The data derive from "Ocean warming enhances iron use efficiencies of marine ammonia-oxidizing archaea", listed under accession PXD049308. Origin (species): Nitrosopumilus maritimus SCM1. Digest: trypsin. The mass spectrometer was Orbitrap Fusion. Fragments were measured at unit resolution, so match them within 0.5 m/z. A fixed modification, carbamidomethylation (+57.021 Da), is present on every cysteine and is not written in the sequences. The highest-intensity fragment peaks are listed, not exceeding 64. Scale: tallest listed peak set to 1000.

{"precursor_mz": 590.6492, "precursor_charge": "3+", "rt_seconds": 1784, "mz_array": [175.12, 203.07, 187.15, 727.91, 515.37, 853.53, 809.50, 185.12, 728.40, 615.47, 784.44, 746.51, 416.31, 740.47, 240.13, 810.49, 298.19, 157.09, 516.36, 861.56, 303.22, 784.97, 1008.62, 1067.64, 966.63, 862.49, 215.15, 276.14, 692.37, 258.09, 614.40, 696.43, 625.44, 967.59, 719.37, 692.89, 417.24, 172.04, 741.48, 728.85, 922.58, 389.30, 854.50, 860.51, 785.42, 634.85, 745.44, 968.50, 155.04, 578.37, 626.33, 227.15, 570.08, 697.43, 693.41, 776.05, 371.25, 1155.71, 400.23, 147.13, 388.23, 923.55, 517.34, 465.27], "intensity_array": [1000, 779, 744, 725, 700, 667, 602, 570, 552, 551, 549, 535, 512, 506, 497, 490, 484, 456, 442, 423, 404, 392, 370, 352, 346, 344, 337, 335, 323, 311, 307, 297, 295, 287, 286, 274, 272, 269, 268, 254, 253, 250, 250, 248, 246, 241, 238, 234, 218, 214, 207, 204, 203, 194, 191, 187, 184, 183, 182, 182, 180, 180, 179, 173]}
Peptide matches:
#1 TTLADNSTLIDHVIEK (99%)
PTMs: none; Chemical formula: C76H128N20O28; Share of listed intensity explained: 35%; Cleavages seen: 12 of 15; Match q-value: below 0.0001; Neutral mass: 1768.926 Da; Order not shown by the fragments: N6-S7, H12-V13
Peaks accounted for: 147.13 y1; 175.12 a2; 185.12 b2-H2O; 203.07 b2; 276.14 y2; 298.19 b3-H2O; 389.30 y3; 625.44 y5; 634.85 y11^2; 692.37 y12^2; 727.91 y13^2; 740.47 y6; 741.48 y6 isotope; 784.44 y14^2; 853.53 y7; 854.50 y7 isotope; 966.63 y8; 1067.64 y9